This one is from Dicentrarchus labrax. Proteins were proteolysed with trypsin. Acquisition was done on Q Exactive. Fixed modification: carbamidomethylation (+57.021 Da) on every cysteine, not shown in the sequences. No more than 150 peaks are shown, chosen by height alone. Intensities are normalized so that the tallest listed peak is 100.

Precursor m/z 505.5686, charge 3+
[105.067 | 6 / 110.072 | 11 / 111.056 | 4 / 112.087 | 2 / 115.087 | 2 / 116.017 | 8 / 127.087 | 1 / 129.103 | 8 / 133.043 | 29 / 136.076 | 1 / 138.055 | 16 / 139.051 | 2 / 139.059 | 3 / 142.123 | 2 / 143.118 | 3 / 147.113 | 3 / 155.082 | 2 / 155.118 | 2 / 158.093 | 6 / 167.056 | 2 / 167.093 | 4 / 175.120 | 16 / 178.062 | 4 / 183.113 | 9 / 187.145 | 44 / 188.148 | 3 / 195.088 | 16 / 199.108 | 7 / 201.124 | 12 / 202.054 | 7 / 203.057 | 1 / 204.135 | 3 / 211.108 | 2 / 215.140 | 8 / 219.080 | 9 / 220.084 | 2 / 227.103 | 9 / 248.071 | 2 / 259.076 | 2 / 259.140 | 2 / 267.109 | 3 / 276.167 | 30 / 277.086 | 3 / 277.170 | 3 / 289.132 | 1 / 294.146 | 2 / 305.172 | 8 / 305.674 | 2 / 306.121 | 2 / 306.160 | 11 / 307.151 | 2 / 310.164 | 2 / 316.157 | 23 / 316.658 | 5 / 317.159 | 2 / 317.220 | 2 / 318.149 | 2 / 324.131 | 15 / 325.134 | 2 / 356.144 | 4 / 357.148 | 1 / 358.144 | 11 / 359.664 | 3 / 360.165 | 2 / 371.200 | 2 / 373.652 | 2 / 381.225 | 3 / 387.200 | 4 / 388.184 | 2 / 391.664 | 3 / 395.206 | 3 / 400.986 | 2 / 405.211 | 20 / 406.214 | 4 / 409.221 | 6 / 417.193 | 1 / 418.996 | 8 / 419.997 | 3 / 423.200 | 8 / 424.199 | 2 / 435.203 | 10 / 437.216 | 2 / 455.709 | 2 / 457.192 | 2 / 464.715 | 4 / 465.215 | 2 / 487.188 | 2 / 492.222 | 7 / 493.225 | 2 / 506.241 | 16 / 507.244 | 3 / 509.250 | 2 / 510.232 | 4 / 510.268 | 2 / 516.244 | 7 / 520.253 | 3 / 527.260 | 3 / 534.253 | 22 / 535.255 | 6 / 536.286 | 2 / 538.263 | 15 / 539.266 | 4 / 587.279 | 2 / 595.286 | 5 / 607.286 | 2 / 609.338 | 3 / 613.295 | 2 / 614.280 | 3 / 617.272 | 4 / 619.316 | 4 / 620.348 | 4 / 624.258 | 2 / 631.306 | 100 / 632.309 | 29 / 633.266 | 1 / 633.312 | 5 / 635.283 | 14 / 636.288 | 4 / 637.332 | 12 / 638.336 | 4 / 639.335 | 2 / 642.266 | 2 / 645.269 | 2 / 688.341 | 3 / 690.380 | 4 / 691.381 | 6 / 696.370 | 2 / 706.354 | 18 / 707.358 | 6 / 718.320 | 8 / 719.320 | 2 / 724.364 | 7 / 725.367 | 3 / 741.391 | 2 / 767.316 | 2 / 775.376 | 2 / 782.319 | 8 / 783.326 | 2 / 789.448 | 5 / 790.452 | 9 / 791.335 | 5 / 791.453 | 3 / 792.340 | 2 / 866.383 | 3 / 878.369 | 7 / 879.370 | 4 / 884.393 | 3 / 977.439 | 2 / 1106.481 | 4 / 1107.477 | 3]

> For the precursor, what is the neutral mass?
1513.684 Da. Working: subtract the proton mass 1.00728 from the m/z, then multiply by 3.

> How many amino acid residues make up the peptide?
The peptide is 13 residues long.

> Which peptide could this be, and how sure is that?
TIGHEVSCPEETR [very strong, 99%]

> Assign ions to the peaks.
175.120 y1, 276.167 y2, 405.211 y3, 534.253 y4, 631.306 y5, 316.157 y5²⁺, 791.335 y6, 878.369 y7, 977.439 y8, 1106.481 y9, 215.140 b2, 409.221 b4, 538.263 b5, 637.332 b6, 724.364 b7, 884.393 b8, 158.093 y1-NH3, 259.140 y2-NH3, 387.200 y3-H2O, 388.184 y3-NH3, 516.244 y4-H2O, 613.295 y5-H2O, 614.280 y5-NH3, 307.151 y5-H2O²⁺, 642.266 y11-NH3²⁺, 520.253 b5-H2O, 619.316 b6-H2O, 310.164 b6-H2O²⁺, 706.354 b7-H2O, 866.383 b8-H2O, 187.145 a2, 381.225 a4, 510.268 a5, 609.338 a6, 696.370 a7, 167.093 int. GH-CO, 195.088 int. GH, 199.108 int. PE-CO, 227.103 int. PE, 248.071 int. SC, 267.109 int. HE, 306.121 int. GHE-H2O, 324.131 int. GHE, 356.144 int. PEE, 423.200 int. GHEV, 437.216 int. IGHE, 457.192 int. PEET, 110.072 immonium H, 112.087 immonium R-NH3, 133.043 immonium C(cam), 188.148 a2+i, 277.170 y2+i, 316.658 y5²⁺+i, 317.159 y5²⁺+2i, 325.134 int. GHE+i, 357.148 int. PEE+i, 406.214 y3+i, 424.199 int. GHEV+i, 535.255 y4+i, 539.266 b5+i, 632.309 y5+i, 633.312 y5+2i, 638.336 b6+i, 639.335 b6+2i, 707.358 b7-H2O+i, 725.367 b7+i, 792.340 y6+i, 879.370 y7+i, 1107.477 y9+i
Likely interfering peptide: AM(ox)VASGSALGK, charge 2, m/z 504.26; its peaks: 147.113 y1, 204.135 y2, 219.080 b2, 317.220 y3, 318.149 b3, 690.380 y8, 789.448 y9